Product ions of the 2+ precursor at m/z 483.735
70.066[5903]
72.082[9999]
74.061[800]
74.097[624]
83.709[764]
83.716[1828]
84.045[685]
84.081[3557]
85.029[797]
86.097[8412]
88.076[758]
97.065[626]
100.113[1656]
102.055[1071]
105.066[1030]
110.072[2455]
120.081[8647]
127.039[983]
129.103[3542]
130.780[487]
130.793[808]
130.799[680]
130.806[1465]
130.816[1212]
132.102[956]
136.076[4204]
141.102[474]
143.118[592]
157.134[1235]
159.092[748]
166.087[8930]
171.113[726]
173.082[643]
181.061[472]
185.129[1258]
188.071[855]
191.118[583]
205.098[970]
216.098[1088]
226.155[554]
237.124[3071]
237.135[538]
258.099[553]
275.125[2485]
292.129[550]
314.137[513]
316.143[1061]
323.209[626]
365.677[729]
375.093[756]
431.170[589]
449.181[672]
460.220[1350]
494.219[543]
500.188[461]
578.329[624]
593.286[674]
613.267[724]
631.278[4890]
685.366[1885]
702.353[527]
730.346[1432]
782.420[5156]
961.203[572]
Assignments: y1 166.09; y2 237.12; b2 275.13; b6 631.28; b6^2+ 316.14; b7 730.35; b7^2+ 365.68; b3-H2O 314.14; b6-H2O 613.27; a7 702.35; int AV-CO 143.12; int AV 171.11; immonium P 70.07; immonium V 72.08; immonium H 110.07; immonium F 120.08
Rank 1: HHGPMAVAF, probability 98%
Calculated monoisotopic mass: 965.4542 Da
Share of listed intensity explained: 46%
Bond coverage: 4 of 8
Protein's organism: Homo sapiens
Order not shown by the fragments: G3-A6

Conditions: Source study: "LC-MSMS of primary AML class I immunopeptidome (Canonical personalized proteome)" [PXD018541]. The analysed material came from Homo sapiens. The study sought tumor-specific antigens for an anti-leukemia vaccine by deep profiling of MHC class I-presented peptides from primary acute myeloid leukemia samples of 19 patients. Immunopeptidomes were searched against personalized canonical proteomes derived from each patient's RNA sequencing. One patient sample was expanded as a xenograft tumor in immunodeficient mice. The workflow contained no protease digestion step. The spectra were recorded on Q Exactive HF.